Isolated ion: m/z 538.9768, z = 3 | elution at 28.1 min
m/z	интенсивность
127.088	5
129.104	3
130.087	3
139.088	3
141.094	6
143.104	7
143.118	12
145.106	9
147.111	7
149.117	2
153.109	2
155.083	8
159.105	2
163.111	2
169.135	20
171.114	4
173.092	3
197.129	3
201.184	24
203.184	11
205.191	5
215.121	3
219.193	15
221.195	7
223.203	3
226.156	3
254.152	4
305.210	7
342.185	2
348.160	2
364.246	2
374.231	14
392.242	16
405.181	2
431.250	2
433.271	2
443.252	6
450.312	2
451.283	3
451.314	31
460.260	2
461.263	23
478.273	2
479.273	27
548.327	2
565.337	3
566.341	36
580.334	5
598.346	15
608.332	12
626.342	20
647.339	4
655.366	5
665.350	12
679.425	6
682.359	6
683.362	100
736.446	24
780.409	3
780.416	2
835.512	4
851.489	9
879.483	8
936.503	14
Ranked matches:
1) [iTRAQ8plex]-SSFGPVGLDK[iTRAQ8plex] - 99%
PTMs: an iTRAQ 8-plex tag on the N-terminus and an iTRAQ 8-plex tag on K10
Calculated monoisotopic mass: 1613.9238 Da
Intensity explained: 65%
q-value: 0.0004
Taxon: Mus musculus
Observed mass: 1613.909 Da
Order taken from the database: none
Identified fragments:
- 451.31: y1 +K[iTRAQ8plex]
- 566.34: y2 +D
- 679.43: y3 +L
- 736.45: y4 +G
- 835.51: y5 +V
- 392.24: b1 +[iTRAQ8plex]-S
- 479.27: b2 +S
- 626.34: b3 +F
- 683.36: b4 +G
- 780.42: b5 +P
- 879.48: b6 +V
- 936.50: b7 +G
- 548.33: y2-18
- 461.26: b2-18
- 608.33: b3-18
- 665.35: b4-18
- 364.25: a1
- 451.28: a2
- 598.35: a3
- 655.37: a4
- 851.49: a6
- 143.12: internal GL-28
- 171.11: internal GL
- 305.21: whole tag

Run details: The analysed material came from Mus musculus. The sample: material: cultured fibroblast cells; time: 24 h treatment; medium: DMEM with 10% fetal bovine serum; mixed in run: normal NIH-3T3 and Ras-transformed NIH-3T3 cells treated with vehicle (DMSO), geldanamycin, PU-H71 or pochoxime A. Protease for the digest: trypsin. Run on TripleTOF 5600.